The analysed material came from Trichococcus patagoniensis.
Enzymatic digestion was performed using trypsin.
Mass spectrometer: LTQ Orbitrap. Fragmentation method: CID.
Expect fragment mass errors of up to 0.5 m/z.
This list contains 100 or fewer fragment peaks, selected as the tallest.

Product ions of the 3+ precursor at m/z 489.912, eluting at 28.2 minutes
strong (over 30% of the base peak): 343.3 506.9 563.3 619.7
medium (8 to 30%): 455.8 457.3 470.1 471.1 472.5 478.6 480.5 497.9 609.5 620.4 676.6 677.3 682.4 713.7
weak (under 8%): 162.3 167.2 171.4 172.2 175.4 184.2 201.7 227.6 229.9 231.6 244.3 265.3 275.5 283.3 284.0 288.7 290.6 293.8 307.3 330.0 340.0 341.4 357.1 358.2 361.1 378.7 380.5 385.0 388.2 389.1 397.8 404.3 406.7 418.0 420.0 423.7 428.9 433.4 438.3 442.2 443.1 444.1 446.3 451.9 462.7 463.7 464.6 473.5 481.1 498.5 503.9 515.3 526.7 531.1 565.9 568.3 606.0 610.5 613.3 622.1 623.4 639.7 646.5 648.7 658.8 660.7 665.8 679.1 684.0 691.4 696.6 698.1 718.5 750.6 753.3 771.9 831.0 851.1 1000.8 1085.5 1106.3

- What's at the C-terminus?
  Lysine, symbol K.

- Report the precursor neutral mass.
  The calculation (m/z − 1.00728) × 3 returns 1466.714 Da.

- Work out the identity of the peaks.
  y8^2+ = 506.9 | y9^2+ = 563.3 | y10^2+ = 619.7 | y11^2+ = 677.3 | b3 = 343.3 | b6 = 713.7 | y8-H2O^2+ = 497.9 | b5-NH3 = 568.3

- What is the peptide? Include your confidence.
  NDLIEQFGKEM[+15.9949]K [secure, 99%]

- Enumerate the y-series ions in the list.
  y8, y9, y10 and y11.

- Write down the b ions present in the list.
  b3 and b6.

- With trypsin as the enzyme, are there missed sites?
  Missed cleavage count: 1; located after K9.

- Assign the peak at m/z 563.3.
  The identity of the m/z 563.3 peak is y9^2+: the last 9 residues (IEQFGKEMK), charge 2+.